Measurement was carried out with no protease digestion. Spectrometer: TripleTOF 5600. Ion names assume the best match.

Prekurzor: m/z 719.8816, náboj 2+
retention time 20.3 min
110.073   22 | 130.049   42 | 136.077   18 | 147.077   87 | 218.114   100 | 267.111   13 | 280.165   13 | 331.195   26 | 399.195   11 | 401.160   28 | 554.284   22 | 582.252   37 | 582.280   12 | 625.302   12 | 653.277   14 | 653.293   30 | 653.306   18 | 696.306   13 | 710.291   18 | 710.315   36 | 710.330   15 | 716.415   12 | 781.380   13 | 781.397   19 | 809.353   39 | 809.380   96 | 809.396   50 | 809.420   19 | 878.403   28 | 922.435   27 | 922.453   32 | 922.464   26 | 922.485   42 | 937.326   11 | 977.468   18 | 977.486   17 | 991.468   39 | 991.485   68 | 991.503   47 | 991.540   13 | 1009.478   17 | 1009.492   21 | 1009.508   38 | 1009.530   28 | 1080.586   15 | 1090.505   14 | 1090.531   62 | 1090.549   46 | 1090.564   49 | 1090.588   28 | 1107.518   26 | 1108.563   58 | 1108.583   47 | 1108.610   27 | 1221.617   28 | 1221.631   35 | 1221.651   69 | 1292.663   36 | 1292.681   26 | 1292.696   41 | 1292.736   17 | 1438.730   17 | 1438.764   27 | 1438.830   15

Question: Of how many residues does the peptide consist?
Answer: Residues: 14.

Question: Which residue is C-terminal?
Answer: Q, that is, glutamine.

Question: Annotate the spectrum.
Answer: 110.07 -> Imm-H, 130.05 -> y1-NH3+, 147.08 -> y1+, 218.11 -> y2+, 267.11 -> EH internal, 331.20 -> y3+, 582.25 -> b5+, 653.29 -> b6+, 710.32 -> b7+, 781.38 -> a8+, 809.38 -> b8+, 922.46 -> b9+, 991.49 -> b10-H2O+, 1009.49 -> b10+, 1090.55 -> b11-H2O+, 1108.56 -> b11+, 1221.62 -> y12-NH3+, 1221.65 -> b12+, 1292.68 -> b13+, 1438.76 -> precursor+

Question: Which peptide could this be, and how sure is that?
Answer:
* LSDEHAGVISVLAQ (prob. 0.99)

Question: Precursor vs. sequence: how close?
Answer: Referenced to the computed m/z of 719.8805, the error is +1.6 ppm.